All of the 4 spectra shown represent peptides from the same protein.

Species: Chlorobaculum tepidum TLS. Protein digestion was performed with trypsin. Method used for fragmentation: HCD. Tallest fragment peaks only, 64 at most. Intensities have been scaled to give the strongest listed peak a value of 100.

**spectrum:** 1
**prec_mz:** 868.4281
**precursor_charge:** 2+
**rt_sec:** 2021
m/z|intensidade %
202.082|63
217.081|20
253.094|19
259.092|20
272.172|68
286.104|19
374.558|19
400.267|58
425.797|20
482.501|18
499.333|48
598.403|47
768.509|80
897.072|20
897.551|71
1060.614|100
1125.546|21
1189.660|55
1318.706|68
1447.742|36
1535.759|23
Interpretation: NSSEEEYEGLVVKPR
Conf.: firm, 99%
Fragment ions:
* 1060.61 = y9
* 768.51 = y7
* 897.55 = y8
* 272.17 = y2
* 1318.71 = y11
* 202.08 = b2
* 400.27 = y3
* 1189.66 = y10
* 499.33 = y4
* 598.40 = y5
* 1447.74 = y12
* 259.09 = int(EE)
* 217.08 = int(SE)

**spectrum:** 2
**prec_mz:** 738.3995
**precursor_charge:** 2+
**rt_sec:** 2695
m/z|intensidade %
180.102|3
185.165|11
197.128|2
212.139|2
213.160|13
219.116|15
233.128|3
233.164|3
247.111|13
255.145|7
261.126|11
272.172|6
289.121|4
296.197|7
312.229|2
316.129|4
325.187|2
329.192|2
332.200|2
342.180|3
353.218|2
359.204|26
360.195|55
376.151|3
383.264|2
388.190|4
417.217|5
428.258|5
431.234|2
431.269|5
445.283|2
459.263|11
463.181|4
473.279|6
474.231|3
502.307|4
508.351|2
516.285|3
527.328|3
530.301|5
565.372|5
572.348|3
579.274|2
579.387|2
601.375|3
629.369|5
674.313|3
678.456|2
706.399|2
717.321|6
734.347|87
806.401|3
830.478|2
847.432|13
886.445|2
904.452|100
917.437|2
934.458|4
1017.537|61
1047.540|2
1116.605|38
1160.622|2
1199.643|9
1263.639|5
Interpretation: VLM[Oxidation]VLGIPYDSPR
Conf.: firm, 99%
Fragment ions:
* 904.45 = y8
* 734.35 = y6
* 1017.54 = y9
* 360.20 = b3
* 1116.61 = y10
* 359.20 = y3
* 219.12 = int(M[Oxidation]V-28)
* 213.16 = b2
* 847.43 = y7
* 247.11 = int(M[Oxidation]V)
* 459.26 = b4
* 261.13 = int(LM[Oxidation])
* 185.17 = a2
* 1199.64 = y11-64
* 296.20 = b3-64
* 255.15 = y2-17
* 717.32 = y6-17
* 473.28 = int(LM[Oxidation]VL)
* 272.17 = y2
* 629.37 = b6
* 431.27 = a4
* 417.22 = int(M[Oxidation]VLG)
* 1263.64 = y11
* 565.37 = b6-64
* 463.18 = int(PYDS)
* 601.38 = a6
* 376.15 = int(PYD)
* 342.18 = b3-18
* 474.23 = y4
* 572.35 = b5
* 383.26 = int(VLGI)
* 508.35 = b5-64
* 886.45 = y8-18
* 706.40 = precursor-64(2+)
* 678.46 = b7-64
* 332.20 = a3

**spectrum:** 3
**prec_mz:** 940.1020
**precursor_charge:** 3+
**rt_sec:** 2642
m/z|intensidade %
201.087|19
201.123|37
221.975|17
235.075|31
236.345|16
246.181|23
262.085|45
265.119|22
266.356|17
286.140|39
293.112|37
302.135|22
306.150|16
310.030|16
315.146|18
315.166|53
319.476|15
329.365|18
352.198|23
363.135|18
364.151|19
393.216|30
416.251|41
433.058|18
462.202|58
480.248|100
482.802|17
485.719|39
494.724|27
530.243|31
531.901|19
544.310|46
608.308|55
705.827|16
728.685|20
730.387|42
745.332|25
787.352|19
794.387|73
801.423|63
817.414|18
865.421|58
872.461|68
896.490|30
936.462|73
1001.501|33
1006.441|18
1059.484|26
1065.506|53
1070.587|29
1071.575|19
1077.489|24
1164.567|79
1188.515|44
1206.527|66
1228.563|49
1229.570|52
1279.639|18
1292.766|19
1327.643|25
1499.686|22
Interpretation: TVNM[Oxidation]PSSATTAEIGDVYEAAWQSM[Oxidation]VK
Conf.: firm, 99%
Fragment ions:
* 480.25 = y4
* 1164.57 = y10-64
* 936.46 = y8
* 794.39 = y6
* 872.46 = y8-64
* 1206.53 = b12
* 801.42 = y7-64
* 865.42 = y7
* 462.20 = b4
* 608.31 = y5
* 1065.51 = y9
* 315.17 = b3
* 1229.57 = y10+i
* 1228.56 = y10
* 544.31 = y5-64
* 262.09 = int(NM[Oxidation])
* 1188.52 = b12-18
* 730.39 = y6-64
* 416.25 = y4-64
* 286.14 = int(IGD)
* 293.11 = int(YE)
* 201.12 = b2
* 1001.50 = y9-64
* 235.08 = int(SM[Oxidation])
* 393.22 = y3
* 1059.48 = b11-18
* 1327.64 = y11
* 1077.49 = b11
* 246.18 = y2
* 265.12 = int(YE-28)
* 1499.69 = y13
* 302.14 = int(TAE)
* 364.15 = int(YEA)
* 201.09 = int(AE)
* 363.14 = int(QSM[Oxidation])
* 315.15 = int(WQ)

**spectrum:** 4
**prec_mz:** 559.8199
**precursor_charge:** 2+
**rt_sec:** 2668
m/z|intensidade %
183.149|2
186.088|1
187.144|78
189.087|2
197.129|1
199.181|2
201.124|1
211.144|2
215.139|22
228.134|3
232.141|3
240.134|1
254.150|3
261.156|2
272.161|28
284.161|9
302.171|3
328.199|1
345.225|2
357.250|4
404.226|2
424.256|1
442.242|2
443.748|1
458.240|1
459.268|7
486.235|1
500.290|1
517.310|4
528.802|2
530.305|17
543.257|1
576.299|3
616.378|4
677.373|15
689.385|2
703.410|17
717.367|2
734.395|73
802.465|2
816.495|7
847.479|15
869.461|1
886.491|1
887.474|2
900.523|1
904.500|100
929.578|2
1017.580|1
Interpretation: TLGLGFANLGR
Conf.: firm, 99%
Fragment ions:
* 904.50 = y9
* 187.14 = a2
* 734.40 = y7
* 272.16 = b3
* 215.14 = b2
* 530.31 = y5
* 847.48 = y8
* 677.37 = y6
* 459.27 = y4
* 254.15 = b3-18
* 228.13 = int(NL)
* 232.14 = y2
* 887.47 = y9-17
* 345.23 = y3
* 717.37 = y7-17
* 442.24 = y4-17
* 424.26 = b5-18
* 328.20 = y3-17
* 197.13 = b2-18
* 186.09 = int(AN)
* 1017.58 = y10

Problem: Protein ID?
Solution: Vitamin B12-dependent ribonucleotide reductase (CT0578, Q8KEV4).

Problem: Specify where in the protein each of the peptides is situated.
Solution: TLGLGFANLGR (497-507), VLMVLGIPYDSPR (508-520), NSSEEEYEGLVVKPR (573-587), TVNMPSSATTAEIGDVYEAAWQSMVK (835-860).

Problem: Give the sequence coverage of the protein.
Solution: They cover 65 of 1129 residues (6%).